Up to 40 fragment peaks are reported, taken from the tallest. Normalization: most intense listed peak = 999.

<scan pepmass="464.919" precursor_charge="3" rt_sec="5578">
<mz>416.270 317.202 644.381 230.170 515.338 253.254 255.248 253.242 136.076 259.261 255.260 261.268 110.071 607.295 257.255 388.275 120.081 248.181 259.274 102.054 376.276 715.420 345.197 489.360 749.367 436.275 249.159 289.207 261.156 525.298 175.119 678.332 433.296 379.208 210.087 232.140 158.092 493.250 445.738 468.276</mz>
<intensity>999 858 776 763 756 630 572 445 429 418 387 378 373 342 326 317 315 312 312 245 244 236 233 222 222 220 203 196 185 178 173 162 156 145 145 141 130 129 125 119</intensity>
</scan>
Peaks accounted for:
ion	m/z
b2	416.270
b1	317.202
b4	644.381
tag ion	230.170
b3	515.338
y5	607.295
a2	388.275
immonium F	120.081
immonium E	102.054
b5	715.420
y7	749.367
a1	289.207
y1	175.119
y6	678.332
y3	379.208
y2	232.140
y1-NH3	158.092
y4	493.250
Call: [+229.1629]-SVVEAANNFGR - 0.99
Matched intensity: 51% | Cleavages seen: 10 of 10 | Species: Mytilus galloprovincialis | Measured neutral mass: 1391.735 Da

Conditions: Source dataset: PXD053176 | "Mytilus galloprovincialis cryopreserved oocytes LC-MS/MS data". organism=Mytilus galloprovincialis. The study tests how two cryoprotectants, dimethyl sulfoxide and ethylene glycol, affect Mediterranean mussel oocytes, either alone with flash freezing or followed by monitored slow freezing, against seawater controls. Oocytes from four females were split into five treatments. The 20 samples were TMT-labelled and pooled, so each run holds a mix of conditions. Conditions of this sample: material: oocytes; multiplexed conditions: seawater control, DMSO 1.5 M, ethylene glycol 1.5 M, each cryoprotectant with flash freezing or monitored slow freezing; fraction: 5. Proteins were proteolysed with trypsin. The instrument in this experiment was LTQ Orbitrap Elite.